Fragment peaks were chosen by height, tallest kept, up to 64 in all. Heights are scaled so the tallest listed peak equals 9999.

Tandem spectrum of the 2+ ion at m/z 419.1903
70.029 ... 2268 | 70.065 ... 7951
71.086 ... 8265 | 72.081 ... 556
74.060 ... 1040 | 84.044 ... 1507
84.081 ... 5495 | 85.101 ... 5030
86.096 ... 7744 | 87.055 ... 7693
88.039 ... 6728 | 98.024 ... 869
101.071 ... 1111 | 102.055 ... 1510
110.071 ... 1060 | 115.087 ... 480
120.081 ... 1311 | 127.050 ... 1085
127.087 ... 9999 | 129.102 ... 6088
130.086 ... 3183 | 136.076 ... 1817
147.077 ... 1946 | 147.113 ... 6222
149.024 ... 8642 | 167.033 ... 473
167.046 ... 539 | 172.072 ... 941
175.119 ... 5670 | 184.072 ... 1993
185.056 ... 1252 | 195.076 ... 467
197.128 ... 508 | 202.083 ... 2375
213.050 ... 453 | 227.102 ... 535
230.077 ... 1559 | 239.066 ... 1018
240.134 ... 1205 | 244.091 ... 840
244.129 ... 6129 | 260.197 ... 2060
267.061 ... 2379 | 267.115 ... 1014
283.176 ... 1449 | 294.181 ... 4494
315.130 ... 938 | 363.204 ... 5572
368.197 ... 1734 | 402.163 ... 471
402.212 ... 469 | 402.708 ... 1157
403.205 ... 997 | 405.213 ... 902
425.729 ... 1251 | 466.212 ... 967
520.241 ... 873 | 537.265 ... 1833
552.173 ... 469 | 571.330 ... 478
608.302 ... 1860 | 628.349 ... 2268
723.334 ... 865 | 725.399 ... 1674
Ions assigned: 147.113 -> y1+ +K | 294.181 -> y2+ +F | 537.265 -> y4+ +NE | 608.302 -> y5+ +A | 723.334 -> y6+ +D | 230.077 -> b2+ +ND | 129.102 -> y1-H2O+ | 130.086 -> y1-NH3+ | 405.213 -> y3-H2O+ | 520.241 -> y4-NH3+ | 213.050 -> b2-NH3+ | 87.055 -> a1+ | 202.083 -> a2+ | 315.130 -> ANE internal | 84.044 -> immonium E-H2O | 84.081 -> immonium K-NH3 | 88.039 -> immonium D | 102.055 -> immonium E | 120.081 -> immonium F
Candidate sequences:
#1 NDANEFK [99%]
Mods: none | Formula: C35H52N10O14 | Precursor error: -0.5 ppm | Intensity explained: 35% | Bonds covered: 5 of 6 | Precursor neutral mass: 836.366 Da

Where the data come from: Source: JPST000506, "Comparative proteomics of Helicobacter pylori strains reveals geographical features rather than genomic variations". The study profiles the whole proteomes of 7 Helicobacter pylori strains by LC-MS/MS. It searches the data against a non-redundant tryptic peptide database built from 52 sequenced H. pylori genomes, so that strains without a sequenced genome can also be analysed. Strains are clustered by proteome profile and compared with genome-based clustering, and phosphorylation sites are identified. Sample details: organism: Helicobacter pylori. The proteins underwent trypsin digestion.